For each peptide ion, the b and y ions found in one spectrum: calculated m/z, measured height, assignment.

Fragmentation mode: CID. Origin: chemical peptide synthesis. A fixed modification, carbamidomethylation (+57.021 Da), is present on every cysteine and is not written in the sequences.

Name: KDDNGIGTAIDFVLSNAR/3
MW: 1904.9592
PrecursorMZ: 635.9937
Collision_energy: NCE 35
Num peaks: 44
244.129 4 b2
246.156 97 y2
280.661 6 y5 2+
322.156 3 b6 2+
330.195 29 y6 2+
359.156 6 b3
360.199 500 y3
401.190 16 b8 2+
403.730 67 y7 2+
436.709 40 b9 2+
447.231 999 y4
461.243 34 y8 2+
473.199 16 b4
493.251 48 b10 2+
517.785 34 y9 2+
530.221 22 b5
550.765 179 b11 2+
553.304 41 y10 2+
560.315 923 y5
624.299 341 b12 2+
643.305 54 b6
659.383 310 y6
673.833 599 b13 2+
700.326 30 b7
717.391 76 y14 2+
730.375 579 b14 2+
773.891 250 b15 2+
774.412 187 y15 2+
801.374 38 b8
806.452 130 y7
830.912 179 b16 2+
831.926 137 y16 2+
866.431 84 b17 2+
872.411 116 b9
889.439 10 y17 2+
921.479 155 y8
985.495 50 b10
1034.563 30 y9
1100.522 66 b11
1105.600 12 y10
1206.648 1 y11
1247.590 25 b12
1263.669 1 y12
1346.659 21 b13

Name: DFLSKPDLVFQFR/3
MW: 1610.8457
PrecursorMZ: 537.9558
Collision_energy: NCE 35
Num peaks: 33
175.119 20 y1
225.627 4 y3 2+
263.103 147 b2
296.160 3 b5 2+
299.161 142 y4 2+
322.187 49 y2
344.687 3 b6 2+
348.695 48 y5 2+
376.187 55 b3
405.237 7 y6 2+
450.246 119 y3
458.742 30 b8 2+
463.219 21 b4
508.277 154 b9 2+
511.277 24 y8 2+
575.324 39 y9 2+
581.811 38 b10 2+
591.314 13 b5
597.314 374 y4
618.840 226 y10 2+
645.840 25 b11 2+
675.382 999 y11 2+
688.366 21 b6
696.383 27 y5
719.374 10 b12 2+
803.393 7 b7
809.467 2 y6
916.477 99 b8
924.494 1 y7
1015.546 68 b9
1021.547 4 y8
1162.614 2 b10
1290.673 1 b11

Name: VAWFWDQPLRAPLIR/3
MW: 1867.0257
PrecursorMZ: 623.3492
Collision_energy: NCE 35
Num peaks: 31
175.119 1 y1
201.147 1 y3 2+
249.674 5 y4 2+
285.192 3 y5 2+
288.203 1 y2
357.192 147 b3
363.243 31 y6 2+
401.287 2 y3
419.785 9 y7 2+
468.311 202 y8 2+
498.340 35 y4
504.261 134 b4
532.340 216 y9 2+
569.377 19 y5
589.854 531 y10 2+
650.335 22 b10 2+
682.893 999 y11 2+
685.854 25 b11 2+
690.340 73 b5
734.380 3 b12 2+
756.428 755 y12 2+
805.367 51 b6
847.464 1 b14 2+
849.467 813 y13 2+
884.986 252 y14 2+
933.425 35 b7
935.615 3 y8
1030.478 1 b8
1063.673 1 y9
1143.562 3 b9
1370.700 1 b11

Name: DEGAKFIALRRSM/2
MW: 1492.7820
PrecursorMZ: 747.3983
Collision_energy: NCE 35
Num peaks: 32
237.090 3 y2
245.077 13 b2
302.098 31 b3
367.211 2 y6 2+
373.135 20 b4
381.195 1 b7 2+
393.191 34 y3
473.256 3 b9 2+
497.287 13 y8 2+
501.230 8 b5
549.293 12 y4
551.306 25 b10 2+
561.334 21 y9 2+
596.853 16 y10 2+
625.364 367 y11 2+
629.357 74 b11 2+
648.299 30 b6
662.377 11 y5
672.873 99 b12 2+
689.885 999 y12 2+
733.414 18 y6
761.383 16 b7
832.420 9 b8
846.498 17 y7
945.504 12 b9
993.566 20 y8
1101.605 25 b10
1121.661 4 y9
1192.698 2 y10
1249.720 1 y11
1257.706 1 b11
1344.738 2 b12

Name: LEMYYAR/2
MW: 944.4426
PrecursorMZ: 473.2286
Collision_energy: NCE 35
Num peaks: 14
175.119 8 y1
243.134 436 b2
246.156 25 y2
286.645 1 y4 2+
352.165 42 y5 2+
374.174 64 b3
409.219 98 y3
416.687 9 y6 2+
537.238 35 b4
572.283 213 y4
700.301 15 b5
703.323 999 y5
771.338 10 b6
832.366 49 y6

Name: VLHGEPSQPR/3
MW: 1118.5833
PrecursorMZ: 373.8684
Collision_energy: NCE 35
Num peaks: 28
136.589 44 y2 2+
175.119 27 y1
200.619 34 y3 2+
204.124 2 b4 2+
213.160 69 b2
244.135 5 y4 2+
268.645 78 b5 2+
272.172 999 y2
292.661 573 y5 2+
317.171 218 b6 2+
350.219 56 b3
357.182 10 y6 2+
360.687 798 b7 2+
385.693 2 y7 2+
400.230 519 y3
407.240 109 b4
424.717 591 b8 2+
454.223 41 y8 2+
473.243 3 b9 2+
487.262 99 y4
510.765 79 y9 2+
536.283 297 b5
584.315 70 y5
633.336 12 b6
713.358 1 y6
720.367 34 b7
770.379 1 y7
848.426 16 b8

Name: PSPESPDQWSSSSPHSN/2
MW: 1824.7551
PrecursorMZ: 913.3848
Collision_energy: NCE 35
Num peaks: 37
282.145 2 b3
357.152 25 y3
411.187 35 b4
454.204 91 y4
498.219 47 b5
541.237 40 y5
558.739 3 y10 2+
595.272 7 b6
616.252 1 y11 2+
628.269 38 y6
664.779 16 y12 2+
708.295 36 y13 2+
710.299 108 b7
715.301 92 y7
772.816 6 y14 2+
802.333 191 y8
803.842 206 b15 2+
821.342 999 y15 2+
838.358 93 b8
847.358 173 b16 2+
864.858 74 y16 2+
988.412 125 y9
1024.437 83 b9
1111.469 45 b10
1116.470 99 y10
1198.501 17 b11
1231.497 17 y11
1285.533 39 b12
1328.550 229 y12
1372.565 61 b13
1415.582 141 y13
1469.618 8 b14
1544.625 8 y14
1606.677 5 b15
1641.678 18 y15
1693.709 1 b16
1728.710 2 y16

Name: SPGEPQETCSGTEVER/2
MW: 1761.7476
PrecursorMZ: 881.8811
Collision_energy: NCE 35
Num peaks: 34
304.162 15 y2
371.156 139 b4
403.230 38 y3
468.209 4 b5
469.206 2 y8 2+
519.730 1 y9 2+
532.273 35 y4
584.251 1 y10 2+
596.267 17 b6
633.320 24 y5
648.280 6 y11 2+
690.342 82 y6
696.807 999 y12 2+
725.310 48 b7
761.328 21 y13 2+
777.374 99 y7
789.839 58 y14 2+
826.358 26 b8
838.365 141 y15 2+
937.404 154 y8
986.388 22 b9
1038.452 274 y9
1073.420 14 b10
1130.442 8 b11
1167.495 186 y10
1231.490 11 b12
1295.553 31 y11
1360.532 23 b13
1392.606 774 y12
1459.601 17 b14
1521.649 10 y13
1578.670 38 y14
1588.643 24 b15
1675.723 1 y15

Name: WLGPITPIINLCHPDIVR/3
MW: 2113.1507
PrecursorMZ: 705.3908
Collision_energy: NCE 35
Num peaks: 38
274.187 5 y2
300.171 109 b2
300.179 109 y5 2+
357.192 43 b3
387.271 17 y3
448.724 6 y7 2+
454.245 2 b4
502.298 2 y4
505.266 7 y8 2+
562.287 14 y9 2+
567.329 14 b5
599.351 52 y5
618.830 20 y10 2+
668.377 24 b6
675.372 11 y11 2+
723.898 253 y12 2+
736.410 20 y6
758.411 9 b13 2+
765.429 1 b7
774.422 181 y13 2+
830.964 40 y14 2+
864.451 5 b15 2+
878.513 5 b8
879.490 214 y15 2+
896.441 19 y7
908.001 999 y16 2+
920.993 8 b16 2+
964.543 116 y17 2+
991.598 8 b9
1009.525 4 y8
1105.641 4 b10
1123.568 11 y9
1218.724 1 b11
1236.652 3 y10
1349.736 1 y11
1378.755 1 b12
1446.789 10 y12
1547.836 1 y13

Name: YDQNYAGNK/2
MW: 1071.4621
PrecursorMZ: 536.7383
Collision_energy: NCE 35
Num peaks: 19
195.111 1 y4 2+
261.156 73 y2
276.642 1 y5 2+
279.098 436 b2
318.177 436 y3
333.664 1 y6 2+
389.214 950 y4
397.693 339 y7 2+
407.156 191 b3
455.207 70 y8 2+
521.199 179 b4
552.278 353 y5
666.321 729 y6
684.262 314 b5
755.299 195 b6
794.379 999 y7
812.321 33 b7
909.406 365 y8
926.364 48 b8

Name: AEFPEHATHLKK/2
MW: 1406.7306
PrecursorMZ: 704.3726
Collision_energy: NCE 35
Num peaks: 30
201.087 9 b2
275.208 24 y2
348.155 26 b3
349.221 1 y6 2+
356.158 13 b6 2+
388.292 35 y3
417.751 17 y7 2+
442.201 5 b8 2+
445.208 12 b4
482.272 26 y8 2+
510.730 46 b9 2+
525.351 45 y4
530.799 631 y9 2+
567.272 125 b10 2+
574.251 35 b5
604.333 999 y10 2+
626.398 87 y5
631.320 539 b11 2+
668.854 53 y11 2+
697.436 71 y6
711.310 20 b6
782.347 71 b7
834.494 135 y7
883.394 59 b8
963.537 43 y8
1020.453 67 b9
1060.590 197 y9
1133.537 185 b10
1207.658 17 y10
1261.632 79 b11

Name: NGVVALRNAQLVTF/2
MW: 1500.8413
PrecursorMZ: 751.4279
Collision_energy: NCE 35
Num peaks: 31
267.134 111 y2
271.140 18 b3
366.202 43 y3
370.208 12 b4
441.246 13 b5
448.259 7 b9 2+
479.286 47 y4
512.288 174 b10 2+
531.309 5 y9 2+
554.330 114 b6
568.830 999 b11 2+
607.345 48 y5
616.362 8 y11 2+
618.365 575 b12 2+
668.888 763 b13 2+
678.382 42 y6
694.406 19 y13 2+
710.431 61 b7
792.425 13 y7
824.474 23 b8
895.511 77 b9
948.526 28 y8
1023.569 192 b10
1061.610 24 y9
1132.647 26 y10
1136.653 200 b11
1231.716 25 y11
1235.722 310 b12
1330.784 1 y12
1336.770 4 b13
1387.806 1 y13

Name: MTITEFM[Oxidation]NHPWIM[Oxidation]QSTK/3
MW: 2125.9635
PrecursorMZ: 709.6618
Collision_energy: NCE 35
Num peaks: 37
232.129 1 y4 2+
233.095 54 b2
248.160 6 y2
335.193 6 y3
346.180 36 b3
362.189 6 y6 2+
447.227 41 b4
455.229 34 y7 2+
463.251 13 y4
561.241 22 b9 2+
572.284 37 y9 2+
576.270 41 b5
609.768 58 b10 2+
610.286 71 y5
629.306 45 y10 2+
702.807 39 b11 2+
702.824 39 y11 2+
723.338 12 b6
723.371 12 y6
759.349 8 b12 2+
776.358 360 y12 2+
840.879 347 y13 2+
870.374 7 b7
891.403 999 y14 2+
896.896 21 b14 2+
909.450 19 y7
940.412 42 b15 2+
947.945 838 y15 2+
984.417 17 b8
990.936 33 b16 2+
998.469 295 y16 2+
1006.503 26 y8
1121.475 10 b9
1143.562 6 y9
1218.528 12 b10
1257.604 3 y10
1517.692 1 b12

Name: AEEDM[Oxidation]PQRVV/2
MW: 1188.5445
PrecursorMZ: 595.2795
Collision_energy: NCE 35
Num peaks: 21
201.087 42 b2
217.155 41 y2
330.130 24 b3
373.205 177 y6 2+
373.256 177 y3
430.718 2 y7 2+
445.157 68 b4
487.206 396 b8 2+
495.240 87 y8 2+
501.314 39 y4
536.740 999 b9 2+
559.761 20 y9 2+
592.192 1 b5
598.367 14 y5
689.245 5 b6
745.403 72 y6
817.303 86 b7
860.429 62 y7
973.404 120 b8
989.472 59 y8
1072.473 13 b9